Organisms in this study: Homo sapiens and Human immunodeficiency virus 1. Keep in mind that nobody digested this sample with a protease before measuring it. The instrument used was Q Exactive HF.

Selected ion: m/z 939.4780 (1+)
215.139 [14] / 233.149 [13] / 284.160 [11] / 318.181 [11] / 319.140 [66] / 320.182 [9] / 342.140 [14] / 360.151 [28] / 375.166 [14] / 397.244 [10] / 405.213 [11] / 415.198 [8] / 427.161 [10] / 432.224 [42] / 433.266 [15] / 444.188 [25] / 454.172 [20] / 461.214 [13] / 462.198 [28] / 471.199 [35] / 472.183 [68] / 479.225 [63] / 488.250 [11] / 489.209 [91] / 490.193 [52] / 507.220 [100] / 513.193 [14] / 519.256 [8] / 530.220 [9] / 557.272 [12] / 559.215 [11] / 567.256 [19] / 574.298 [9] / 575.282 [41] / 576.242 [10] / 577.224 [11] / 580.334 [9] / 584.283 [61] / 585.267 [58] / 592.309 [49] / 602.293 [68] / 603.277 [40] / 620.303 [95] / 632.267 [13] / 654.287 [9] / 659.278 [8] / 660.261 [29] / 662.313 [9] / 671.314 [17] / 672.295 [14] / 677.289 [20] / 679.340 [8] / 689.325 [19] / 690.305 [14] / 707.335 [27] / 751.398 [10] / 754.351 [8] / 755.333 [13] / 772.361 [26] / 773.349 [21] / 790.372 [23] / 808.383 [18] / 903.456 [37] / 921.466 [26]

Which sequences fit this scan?
STNGFISTL [confident]

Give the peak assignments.
215.139  y2-H2O+
233.149  y2+
318.181  internal-GFI
319.140  internal-NGF
320.182  y3+
342.140  b4-H2O+
360.151  b4+
405.213  internal-GFIS
432.224  internal-NGFI
433.266  y4+
479.225  a5+
489.209  b5-H2O+
490.193  b5-NH3+
507.220  b5+
580.334  y5+
592.309  a6+
602.293  b6-H2O+
603.277  b6-NH3+
620.303  b6+
679.340  a7+
689.325  b7-H2O+
690.305  b7-NH3+
707.335  b7+
751.398  y7+
790.372  b8-H2O+
808.383  b8+
921.466  p-H2O+

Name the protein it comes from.
Inositol 1,4,5-trisphosphate-gated calcium channel ITPR1 (ITPR1, Q14643, Homo sapiens), residues 22 to 30.